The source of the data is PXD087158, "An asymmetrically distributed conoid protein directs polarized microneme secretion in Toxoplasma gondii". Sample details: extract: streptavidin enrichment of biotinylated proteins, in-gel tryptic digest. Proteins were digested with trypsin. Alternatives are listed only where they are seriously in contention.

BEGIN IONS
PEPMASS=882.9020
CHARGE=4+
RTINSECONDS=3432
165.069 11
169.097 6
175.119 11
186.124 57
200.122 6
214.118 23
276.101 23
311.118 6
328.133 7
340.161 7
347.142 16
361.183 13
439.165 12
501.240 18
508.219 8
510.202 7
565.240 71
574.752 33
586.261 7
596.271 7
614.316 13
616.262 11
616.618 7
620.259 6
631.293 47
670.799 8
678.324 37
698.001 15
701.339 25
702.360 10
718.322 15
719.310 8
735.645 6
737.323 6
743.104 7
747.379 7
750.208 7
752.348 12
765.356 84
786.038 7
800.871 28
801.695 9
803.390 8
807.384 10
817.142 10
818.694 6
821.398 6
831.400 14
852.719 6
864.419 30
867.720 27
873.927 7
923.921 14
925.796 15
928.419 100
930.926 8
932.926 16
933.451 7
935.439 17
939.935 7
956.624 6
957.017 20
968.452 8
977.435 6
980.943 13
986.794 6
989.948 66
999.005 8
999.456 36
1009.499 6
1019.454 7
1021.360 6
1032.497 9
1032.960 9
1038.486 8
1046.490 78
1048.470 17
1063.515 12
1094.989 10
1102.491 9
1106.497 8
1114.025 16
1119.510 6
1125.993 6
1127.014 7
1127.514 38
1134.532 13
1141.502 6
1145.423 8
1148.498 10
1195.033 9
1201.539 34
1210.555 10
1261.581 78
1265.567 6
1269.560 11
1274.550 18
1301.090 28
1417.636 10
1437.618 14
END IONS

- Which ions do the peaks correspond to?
  y1 at 175.119; y3 at 361.183; y4 at 508.219; y5 at 565.240; y6 at 678.324; y7 at 765.356; y8 at 928.419; y9 at 999.456; y10 at 1127.514; y11 at 1274.550; y12 at 1437.618; y12^2+ at 719.310; b2 at 214.118; b9 at 1019.454; b10 at 1148.498; b10^2+ at 574.752; b11 at 1261.581; b11^2+ at 631.293; b15^2+ at 800.871; b17^2+ at 932.926; b18^2+ at 989.948; b19^2+ at 1046.490; b19^3+ at 698.001; b20^3+ at 752.348; b21^2+ at 1201.539; b22^2+ at 1265.567; b23^2+ at 1301.090; b23^3+ at 867.720; y5-CH4SO at 501.240; y8-CH4SO at 864.419; y10-CH4SO at 1063.515; y11-CH4SO at 1210.555; y18-H2O^2+ at 1048.470; y20-NH3^2+ at 1125.993; b17-H2O^2+ at 923.921; b18-H2O^2+ at 980.943; b20-NH3^2+ at 1119.510; a2 at 186.124; int M[+15.9949]Q at 276.101; int PGGQ at 340.161; int YM[+15.9949]Q at 439.165; int YM[+15.9949]QA at 510.202

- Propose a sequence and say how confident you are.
  * NVSSEVHEHEIPGGQYTNLYM[+15.9949]QAYSLGM[+15.9949]ADR (confident)